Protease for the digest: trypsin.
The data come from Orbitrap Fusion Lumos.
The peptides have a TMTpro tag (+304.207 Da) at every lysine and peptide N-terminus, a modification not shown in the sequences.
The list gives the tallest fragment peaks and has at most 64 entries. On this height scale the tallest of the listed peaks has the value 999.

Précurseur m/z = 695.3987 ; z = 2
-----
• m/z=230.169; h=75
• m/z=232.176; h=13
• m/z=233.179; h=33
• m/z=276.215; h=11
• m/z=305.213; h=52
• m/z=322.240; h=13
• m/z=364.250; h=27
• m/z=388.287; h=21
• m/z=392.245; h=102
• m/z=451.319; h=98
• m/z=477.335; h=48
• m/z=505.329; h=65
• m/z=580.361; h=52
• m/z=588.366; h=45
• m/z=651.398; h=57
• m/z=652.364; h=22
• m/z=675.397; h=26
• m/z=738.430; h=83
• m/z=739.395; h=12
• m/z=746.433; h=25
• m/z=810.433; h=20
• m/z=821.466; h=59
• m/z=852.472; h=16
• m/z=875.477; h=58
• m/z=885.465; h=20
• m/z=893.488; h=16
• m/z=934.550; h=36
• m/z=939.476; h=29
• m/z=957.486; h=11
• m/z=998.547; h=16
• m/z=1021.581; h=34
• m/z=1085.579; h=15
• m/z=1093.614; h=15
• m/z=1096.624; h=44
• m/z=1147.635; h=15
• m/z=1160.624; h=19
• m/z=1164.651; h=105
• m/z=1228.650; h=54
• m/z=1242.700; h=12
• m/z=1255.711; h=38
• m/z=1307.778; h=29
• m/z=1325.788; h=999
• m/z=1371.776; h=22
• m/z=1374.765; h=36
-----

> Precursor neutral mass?
Using (m/z − 1.00728) × 2, the mass is 1388.783 Da.

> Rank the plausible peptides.
  SLM[Oxidation]SAEK (confidence 99%)

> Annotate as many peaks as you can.
305.213 (tag ion), 364.250 (a1), 392.245 (b1), 451.319 (y1), 477.335 (a2), 505.329 (b2), 580.361 (y2), 588.366 (b3-64), 651.398 (y3), 652.364 (b3), 675.397 (b4-64), 738.430 (y4), 739.395 (b4), 746.433 (b5-64), 810.433 (b5), 821.466 (y5-64), 875.477 (b6-64), 885.465 (y5), 934.550 (y6-64), 939.476 (b6), 998.547 (y6)

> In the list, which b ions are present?
b1, b2, b3, b4, b5 and b6.

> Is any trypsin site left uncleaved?
Missed sites: 0.

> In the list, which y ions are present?
y1, y2, y3, y4, y5 and y6.